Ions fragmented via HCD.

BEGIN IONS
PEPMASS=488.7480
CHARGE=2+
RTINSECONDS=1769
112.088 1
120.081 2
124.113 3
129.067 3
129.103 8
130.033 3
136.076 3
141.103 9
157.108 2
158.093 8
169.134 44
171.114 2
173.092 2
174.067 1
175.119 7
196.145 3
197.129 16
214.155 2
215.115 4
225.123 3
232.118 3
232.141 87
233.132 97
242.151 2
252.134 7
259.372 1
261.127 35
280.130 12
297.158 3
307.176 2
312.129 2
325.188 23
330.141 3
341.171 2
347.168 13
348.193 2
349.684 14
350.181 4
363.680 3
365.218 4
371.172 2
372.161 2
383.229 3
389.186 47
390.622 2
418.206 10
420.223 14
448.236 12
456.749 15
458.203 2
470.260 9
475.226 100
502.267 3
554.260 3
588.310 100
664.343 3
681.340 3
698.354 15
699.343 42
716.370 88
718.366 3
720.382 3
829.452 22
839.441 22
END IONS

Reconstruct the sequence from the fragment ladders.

The neutral mass of the precursor (m/z 488.7480, 2+) is 975.481 Da.

For the y series, read from the C-terminus and start from water plus a proton (19.018):
y1 175.119: +156.101 = R
y2 232.141: +57.022 = G
y3 347.168: +115.027 = D
y4 418.206: +71.038 = A
y5 475.226: +57.020 = G
y6 588.310: +113.084 = L/I
y7 716.370: +128.060 = Q
y8 829.452: +113.082 = L/I
Remaining mass between the last y ion and MH+: 147.04 = M(+15.99)

Series: b; read from: N-terminus; start: a proton (1.007):
b2 261.127: +260.120 = possibly L/I + M(+15.99), or P + Y (order not shown)
b3 389.186: +128.059 = Q
b4 502.267: +113.081 = L/I

Record: peptide M(ox)LQLGADGR, matched; mass 975.481 Da, calculated. Note that the steps do not separate L from I.

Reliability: 99%
Peak identities:
| m/z | ion |
|---|---|
| 175.119 | y1 |
| 232.141 | y2 |
| 347.168 | y3 |
| 418.206 | y4 |
| 475.226 | y5 |
| 588.310 | y6 |
| 716.370 | y7 |
| 829.452 | y8 |
| 261.127 | b2 |
| 389.186 | b3 |
| 502.267 | b4 |
| 157.108 | y1-H2O |
| 158.093 | y1-NH3 |
| 215.115 | y2-NH3 |
| 330.141 | y3-NH3 |
| 458.203 | y5-NH3 |
| 698.354 | y7-H2O |
| 699.343 | y7-NH3 |
| 349.684 | y7-H2O++ |
| 197.129 | b2-CH4SO |
| 325.188 | b3-CH4SO |
| 371.172 | b3-H2O |
| 372.161 | b3-NH3 |
| 233.132 | a2 |
| 456.749 | parent-CH4SO++ |
| 129.067 | int GA |
| 171.114 | int LG |
| 214.155 | int LQ-CO |
| 242.151 | int LQ |
| 112.088 | R-NH3 immonium |